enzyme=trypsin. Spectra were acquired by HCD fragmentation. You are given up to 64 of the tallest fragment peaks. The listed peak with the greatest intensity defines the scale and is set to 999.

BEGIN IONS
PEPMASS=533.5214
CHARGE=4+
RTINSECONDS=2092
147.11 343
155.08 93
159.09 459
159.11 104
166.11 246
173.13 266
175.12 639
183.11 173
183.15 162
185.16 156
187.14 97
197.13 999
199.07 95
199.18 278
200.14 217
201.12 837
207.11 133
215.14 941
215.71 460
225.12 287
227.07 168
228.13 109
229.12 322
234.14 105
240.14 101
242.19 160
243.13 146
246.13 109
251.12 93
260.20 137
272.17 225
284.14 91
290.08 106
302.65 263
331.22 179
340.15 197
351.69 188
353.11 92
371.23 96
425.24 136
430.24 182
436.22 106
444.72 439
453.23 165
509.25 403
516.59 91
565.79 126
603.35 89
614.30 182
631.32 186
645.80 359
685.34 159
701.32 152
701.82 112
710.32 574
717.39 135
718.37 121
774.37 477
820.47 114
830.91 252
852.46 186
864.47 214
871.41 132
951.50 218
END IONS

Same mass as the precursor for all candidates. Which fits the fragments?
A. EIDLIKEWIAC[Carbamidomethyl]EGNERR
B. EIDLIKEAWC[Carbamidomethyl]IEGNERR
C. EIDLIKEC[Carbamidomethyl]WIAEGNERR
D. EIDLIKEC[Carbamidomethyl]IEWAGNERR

The answer is D.

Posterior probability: 0.99
Fragment matches:
m/z 175.12: y1
m/z 331.22: y2
m/z 166.11: y2(2+)
m/z 631.32: y5
m/z 351.69: y6(2+)
m/z 444.72: y7(2+)
m/z 509.25: y8(2+)
m/z 565.79: y9(2+)
m/z 645.80: y10(2+)
m/z 710.32: y11(2+)
m/z 774.37: y12(2+)
m/z 516.59: y12(3+)
m/z 830.91: y13(2+)
m/z 243.13: b2
m/z 614.30: y5-NH3
m/z 685.34: y6-NH3
m/z 871.41: y7-NH3
m/z 436.22: y7-NH3(2+)
m/z 701.32: y11-H2O(2+)
m/z 701.82: y11-NH3(2+)
m/z 225.12: b2-H2O
m/z 340.15: b3-H2O
m/z 453.23: b4-H2O
m/z 215.14: a2
m/z 201.12: internal ID-CO
m/z 229.12: internal ID
m/z 242.19: internal IK
m/z 290.08: internal EC[Carbamidomethyl]
m/z 159.09: W immonium